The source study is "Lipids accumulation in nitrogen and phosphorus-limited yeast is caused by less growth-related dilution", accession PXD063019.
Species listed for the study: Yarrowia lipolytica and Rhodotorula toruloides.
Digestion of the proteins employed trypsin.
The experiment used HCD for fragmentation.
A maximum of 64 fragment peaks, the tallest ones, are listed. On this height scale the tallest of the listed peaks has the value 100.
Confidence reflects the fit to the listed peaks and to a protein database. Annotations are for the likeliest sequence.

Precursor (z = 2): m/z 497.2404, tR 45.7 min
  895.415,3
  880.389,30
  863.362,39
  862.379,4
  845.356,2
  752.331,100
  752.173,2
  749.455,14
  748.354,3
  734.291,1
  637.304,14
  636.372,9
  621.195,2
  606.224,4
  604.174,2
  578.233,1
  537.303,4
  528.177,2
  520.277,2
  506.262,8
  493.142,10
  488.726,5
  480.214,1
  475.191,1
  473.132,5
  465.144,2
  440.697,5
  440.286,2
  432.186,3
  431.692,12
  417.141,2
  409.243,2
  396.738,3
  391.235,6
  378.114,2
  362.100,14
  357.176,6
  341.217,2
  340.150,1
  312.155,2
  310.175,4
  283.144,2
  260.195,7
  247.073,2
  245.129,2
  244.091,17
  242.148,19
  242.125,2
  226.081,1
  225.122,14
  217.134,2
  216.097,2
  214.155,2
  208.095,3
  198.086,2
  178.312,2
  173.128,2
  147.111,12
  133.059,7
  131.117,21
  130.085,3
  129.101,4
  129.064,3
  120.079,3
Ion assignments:
| m/z | ion |
|---|---|
| 129.10 | y1-H2O |
| 130.09 | y1-NH3 |
| 147.11 | y1 |
| 214.16 | a2 |
| 216.10 | internal QD-CO |
| 225.12 | b2-NH3 |
| 242.15 | b2 |
| 244.09 | internal QD |
| 245.13 | internal MI |
| 247.07 | internal DM |
| 260.20 | y2 |
| 340.15 | b3-NH3 |
| 357.18 | b3 |
| 362.10 | internal DMD |
| 378.11 | internal MDM |
| 391.24 | y3 |
| 431.69 | y7-H2O++ |
| 432.19 | y7-NH3++ |
| 440.70 | y7++ |
| 488.73 | precursor-NH3++ |
| 493.14 | internal DMDM |
| 506.26 | y4 |
| 637.30 | y5 |
| 734.29 | b6 |
| 752.33 | y6 |
| 862.38 | y7-H2O |
| 863.36 | y7-NH3 |
| 880.39 | y7 |
ID: LQDMDMIK [very strong, 99%]
Modified residues: none | Matched intensity: 74% | Cleavages seen: 7 of 7 | Stretches of unproven order: none